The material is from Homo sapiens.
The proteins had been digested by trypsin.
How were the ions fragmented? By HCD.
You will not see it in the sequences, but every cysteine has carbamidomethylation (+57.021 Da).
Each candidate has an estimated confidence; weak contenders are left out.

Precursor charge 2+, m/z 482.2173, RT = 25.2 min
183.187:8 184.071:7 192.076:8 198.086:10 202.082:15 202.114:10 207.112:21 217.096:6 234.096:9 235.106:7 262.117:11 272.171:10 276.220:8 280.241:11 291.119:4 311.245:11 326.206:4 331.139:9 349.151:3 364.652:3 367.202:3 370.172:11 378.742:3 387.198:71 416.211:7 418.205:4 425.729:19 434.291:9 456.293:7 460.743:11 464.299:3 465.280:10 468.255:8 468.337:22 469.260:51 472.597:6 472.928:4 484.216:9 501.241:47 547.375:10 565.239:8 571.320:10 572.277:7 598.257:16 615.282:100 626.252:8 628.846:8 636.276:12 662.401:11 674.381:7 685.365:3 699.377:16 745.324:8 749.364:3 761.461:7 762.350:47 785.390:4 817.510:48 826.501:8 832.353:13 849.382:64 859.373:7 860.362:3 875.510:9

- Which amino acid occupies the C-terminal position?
  It is arginine (R).

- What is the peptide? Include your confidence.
  [Carbamyl]-ASFNNPDR
Confidence in the match: 0.99
Lower-ranked matches: -

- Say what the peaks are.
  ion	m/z
b2-H2O	184.071
b2	202.082
SF-CO internal	207.112
SF-H2O internal	217.096
SF internal	235.106
FN internal	262.117
b3-H2O	331.139
b3	349.151
y3-NH3	370.172
y3	387.198
y4-NH3	484.216
y4	501.241
y5-NH3	598.257
y5	615.282
y6-NH3	745.324
y6	762.350
y7-NH3	832.353
y7	849.382